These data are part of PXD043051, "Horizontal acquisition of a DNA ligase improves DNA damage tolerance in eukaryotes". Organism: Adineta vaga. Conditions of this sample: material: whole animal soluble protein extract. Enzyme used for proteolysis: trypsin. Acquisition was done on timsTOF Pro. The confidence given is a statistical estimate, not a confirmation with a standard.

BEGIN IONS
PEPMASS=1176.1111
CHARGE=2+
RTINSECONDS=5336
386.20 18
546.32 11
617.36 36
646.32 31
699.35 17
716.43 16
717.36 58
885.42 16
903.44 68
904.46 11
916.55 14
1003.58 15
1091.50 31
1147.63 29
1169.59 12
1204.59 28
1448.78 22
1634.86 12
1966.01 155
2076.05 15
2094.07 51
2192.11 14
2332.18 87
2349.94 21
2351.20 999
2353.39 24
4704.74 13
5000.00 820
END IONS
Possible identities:
1. GTVQPYAWGMIGSSSLVAQLASK (secure, 99%)
Modified residues: none | Mass error: +3.6 ppm | Share of listed intensity explained: 62% | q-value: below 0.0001 | Measured neutral mass: 2350.208 Da
Assigned peaks:
b4: 386.20
y5: 546.32
y6: 617.36
b6: 646.32
b7-H2O: 699.35
y7: 716.43
b7: 717.36
b8-H2O: 885.42
b8: 903.44
y9: 916.55
y10: 1003.58
b10: 1091.50
y12: 1147.63
b11: 1204.59
y15: 1448.78
y16: 1634.86
y19: 1966.01
y20-H2O: 2076.05
y20: 2094.07
prec: 2351.20